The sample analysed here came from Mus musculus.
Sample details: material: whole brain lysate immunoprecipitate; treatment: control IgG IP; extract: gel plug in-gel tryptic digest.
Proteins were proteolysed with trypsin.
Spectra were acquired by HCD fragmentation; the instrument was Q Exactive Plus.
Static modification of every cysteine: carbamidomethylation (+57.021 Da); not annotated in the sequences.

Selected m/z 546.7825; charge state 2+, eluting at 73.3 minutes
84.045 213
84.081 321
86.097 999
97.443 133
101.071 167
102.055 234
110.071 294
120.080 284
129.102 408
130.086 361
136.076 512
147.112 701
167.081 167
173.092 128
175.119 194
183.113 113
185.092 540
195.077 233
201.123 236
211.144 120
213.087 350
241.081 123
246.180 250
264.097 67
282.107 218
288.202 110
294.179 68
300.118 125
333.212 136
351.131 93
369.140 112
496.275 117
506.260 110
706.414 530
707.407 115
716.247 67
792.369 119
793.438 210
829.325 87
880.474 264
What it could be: {"DPSSPLYSVK": "99%"}
Modified residues: none | Chemical formula: C49H77N11O17 | Precursor mass error: +0.5 ppm | Share of listed intensity explained: 68% | Neutral mass: 1091.550 Da | Order not fixed by the main ion series: D1-P2, P5-L6
Fragment annotation: 84.081 = imm(K-NH3); 86.097 = imm(L/I); 129.102 = y1-H2O; 130.086 = y1-NH3; 136.076 = imm(Y); 147.112 = y1; 185.092 = a2; 195.077 = b2-H2O; 211.144 = PL internal; 213.087 = b2; 246.180 = y2; 282.107 = b3-H2O; 300.118 = b3; 333.212 = y3; 369.140 = b4-H2O; 496.275 = y4; 706.414 = y6; 793.438 = y7; 880.474 = y8